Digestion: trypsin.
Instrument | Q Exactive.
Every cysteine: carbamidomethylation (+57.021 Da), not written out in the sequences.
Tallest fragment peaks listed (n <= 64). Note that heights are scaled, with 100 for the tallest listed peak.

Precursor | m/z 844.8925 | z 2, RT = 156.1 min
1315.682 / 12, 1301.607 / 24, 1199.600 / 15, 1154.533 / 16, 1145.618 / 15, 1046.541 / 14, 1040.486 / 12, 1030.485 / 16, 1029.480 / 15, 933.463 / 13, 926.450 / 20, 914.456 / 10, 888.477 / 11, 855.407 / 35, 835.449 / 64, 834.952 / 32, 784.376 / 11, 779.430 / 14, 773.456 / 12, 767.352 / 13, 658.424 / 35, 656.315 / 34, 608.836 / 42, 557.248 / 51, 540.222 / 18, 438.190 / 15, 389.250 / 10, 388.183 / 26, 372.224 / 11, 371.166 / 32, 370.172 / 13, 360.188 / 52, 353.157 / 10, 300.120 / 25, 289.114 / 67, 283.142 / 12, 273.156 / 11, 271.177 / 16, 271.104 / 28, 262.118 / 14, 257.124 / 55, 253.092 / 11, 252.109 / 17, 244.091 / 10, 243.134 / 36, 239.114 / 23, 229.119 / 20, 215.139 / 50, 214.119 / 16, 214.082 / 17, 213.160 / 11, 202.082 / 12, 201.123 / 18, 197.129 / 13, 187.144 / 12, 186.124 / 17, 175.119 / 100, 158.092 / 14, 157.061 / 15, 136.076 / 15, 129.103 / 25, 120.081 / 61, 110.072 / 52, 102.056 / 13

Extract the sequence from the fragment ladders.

The precursor ion (m/z 844.8925, charge 2+) has a neutral mass of 1687.770 Da.

Stepping through the y ions from the C-terminus, beginning from water plus a proton (19.018):
y2 257.124: +238.106 = possibly H + T (order not shown)
y3 371.166: +114.042 = N
y4 557.248: +186.082 = W
y5 656.315: +99.067 = V
y6 784.376: +128.061 = Q
y7 855.407: +71.031 = A
y8 926.450: +71.043 = A
y9 1040.486: +114.036 = N
y10 1154.533: +114.047 = N
y11 1301.607: +147.074 = F
The whole peptide (MH+) lies 387.17 above the last y ion, matching a gap, not read here

Stepping through the b ions from the N-terminus, beginning from a proton (1.007):
b 289.114: +288.107 = possibly C(+57.02) + K, or C(+57.02) + Q (order not shown)
b 388.183: +99.069 = V

These steps get as far as (288.107 Da)VFNNAAQVWN(238.106 Da), leaving the gaps open.

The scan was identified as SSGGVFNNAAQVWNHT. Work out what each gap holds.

SSGG accounts for the 288.107 gap (calc. 288.107).
HT accounts for the 238.106 gap (calc. 238.107).
Whole peptide: calculated 1687.770 Da, measured 1687.770.

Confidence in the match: 0.99
Matched peaks: y2 257.124; y3 371.166; y4 557.248; y5 656.315; y6 784.376; y7 855.407; y8 926.450; y9 1040.486; y10 1154.533; y11 1301.607; b4 289.114; b5 388.183; y1-H2O 102.056; y2-H2O 239.114; y3-H2O 353.157; y4-NH3 540.222; y6-NH3 767.352; b2-H2O 157.061; b3-H2O 214.082; b4-H2O 271.104; b5-H2O 370.172; a5 360.188; SGG internal 202.082; GGV internal 214.119; NH internal 252.109; FN internal 262.118; WNH internal 438.190; imm(H) 110.072; imm(F) 120.081